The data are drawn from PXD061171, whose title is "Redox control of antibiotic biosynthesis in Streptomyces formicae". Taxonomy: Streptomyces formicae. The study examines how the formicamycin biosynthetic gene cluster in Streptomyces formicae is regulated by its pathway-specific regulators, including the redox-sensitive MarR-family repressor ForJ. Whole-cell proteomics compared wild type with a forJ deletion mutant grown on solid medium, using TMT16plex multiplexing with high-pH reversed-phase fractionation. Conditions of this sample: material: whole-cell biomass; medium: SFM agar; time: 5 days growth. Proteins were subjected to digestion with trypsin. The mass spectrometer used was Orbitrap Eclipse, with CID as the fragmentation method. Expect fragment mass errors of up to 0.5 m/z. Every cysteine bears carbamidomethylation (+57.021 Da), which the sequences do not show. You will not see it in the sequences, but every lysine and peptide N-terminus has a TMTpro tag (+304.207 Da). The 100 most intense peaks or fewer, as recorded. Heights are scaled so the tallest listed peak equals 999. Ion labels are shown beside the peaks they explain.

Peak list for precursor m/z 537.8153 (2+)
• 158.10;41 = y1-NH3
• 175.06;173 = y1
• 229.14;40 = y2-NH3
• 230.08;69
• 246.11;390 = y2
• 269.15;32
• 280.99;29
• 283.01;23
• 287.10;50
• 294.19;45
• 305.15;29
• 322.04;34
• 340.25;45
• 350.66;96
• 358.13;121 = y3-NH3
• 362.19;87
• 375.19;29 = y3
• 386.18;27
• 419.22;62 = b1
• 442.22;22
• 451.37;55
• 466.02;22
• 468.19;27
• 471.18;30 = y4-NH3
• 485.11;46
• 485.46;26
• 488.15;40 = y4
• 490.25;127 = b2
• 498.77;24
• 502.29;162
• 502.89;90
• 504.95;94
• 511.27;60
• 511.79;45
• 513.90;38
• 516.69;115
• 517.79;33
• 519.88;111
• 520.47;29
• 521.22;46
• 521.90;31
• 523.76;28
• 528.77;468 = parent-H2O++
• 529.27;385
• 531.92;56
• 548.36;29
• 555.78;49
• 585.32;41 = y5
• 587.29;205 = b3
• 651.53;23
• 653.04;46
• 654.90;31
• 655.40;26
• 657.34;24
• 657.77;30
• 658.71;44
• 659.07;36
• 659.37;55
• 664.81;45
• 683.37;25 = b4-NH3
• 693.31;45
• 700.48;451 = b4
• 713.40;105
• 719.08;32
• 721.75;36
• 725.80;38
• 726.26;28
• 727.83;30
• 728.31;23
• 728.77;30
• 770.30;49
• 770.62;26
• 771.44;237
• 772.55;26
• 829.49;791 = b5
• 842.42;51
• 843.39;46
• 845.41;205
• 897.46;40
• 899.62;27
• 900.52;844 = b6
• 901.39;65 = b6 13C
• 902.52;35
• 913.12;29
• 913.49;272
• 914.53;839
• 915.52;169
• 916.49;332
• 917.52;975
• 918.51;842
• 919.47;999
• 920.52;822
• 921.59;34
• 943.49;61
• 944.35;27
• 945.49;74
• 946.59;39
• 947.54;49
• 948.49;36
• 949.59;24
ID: NAPLEAR (confidence 85%); or GPQLAER (confidence 10%)
The evidence is split between these peptides.
Chemical formula: C40[13C]7H80N12[15N]2O14; Monoisotopic mass: 1073.6154 Da; Measured neutral mass: 1073.616 Da; Order taken from the database: none